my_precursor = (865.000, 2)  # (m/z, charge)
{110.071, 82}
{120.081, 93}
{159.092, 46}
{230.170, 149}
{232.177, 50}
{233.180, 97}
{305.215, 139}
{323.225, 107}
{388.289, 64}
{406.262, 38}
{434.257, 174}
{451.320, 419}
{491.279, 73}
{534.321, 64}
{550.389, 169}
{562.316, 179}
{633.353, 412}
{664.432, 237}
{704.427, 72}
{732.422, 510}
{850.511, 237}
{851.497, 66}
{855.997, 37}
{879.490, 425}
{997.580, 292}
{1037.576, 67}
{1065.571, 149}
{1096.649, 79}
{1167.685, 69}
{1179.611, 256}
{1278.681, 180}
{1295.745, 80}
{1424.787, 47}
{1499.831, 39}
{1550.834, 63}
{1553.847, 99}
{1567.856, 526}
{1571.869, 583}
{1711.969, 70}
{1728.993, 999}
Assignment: (+304.21)-EGAAVFWNVK(+304.21)
Match confidence: 0.99
Modifications: a TMTpro tag on the N-terminus and a TMTpro tag on K10; Molecular formula: C69[13C]14H127N15[15N]4O20; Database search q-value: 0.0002; Neutral mass: 1727.985 Da; Residues the ladder does not order: none
Labelled peaks: y1 = 451.32, y2 = 550.39, y3 = 664.43, y4 = 850.51, y5 = 997.58, y6 = 1096.65, y7 = 1167.69, y9 = 1295.75, b1 = 434.26, b2 = 491.28, b3 = 562.32, b4 = 633.35, b5 = 732.42, b6 = 879.49, b7 = 1065.57, b8 = 1179.61, b9 = 1278.68, a1 = 406.26, a3 = 534.32, a5 = 704.43, a6 = 851.50, a7 = 1037.58, p-H2O^2 = 856.00, p = 1728.99, immonium F = 120.08, immonium W = 159.09, whole tag = 305.22

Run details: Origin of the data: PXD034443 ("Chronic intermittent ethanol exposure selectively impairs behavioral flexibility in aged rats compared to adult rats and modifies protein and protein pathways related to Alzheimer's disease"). Taxonomy: Rattus norvegicus. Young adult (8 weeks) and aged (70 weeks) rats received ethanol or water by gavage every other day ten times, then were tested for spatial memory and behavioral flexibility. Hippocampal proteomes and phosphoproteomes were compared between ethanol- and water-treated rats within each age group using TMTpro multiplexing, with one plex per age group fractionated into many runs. Conditions of this sample: material: hippocampus; time: aged (70 weeks old at start); tmt mix: ethanol gavage and water gavage rats; fraction: 12. The proteins had been digested by trypsin. Instrument of acquisition: Q Exactive HF.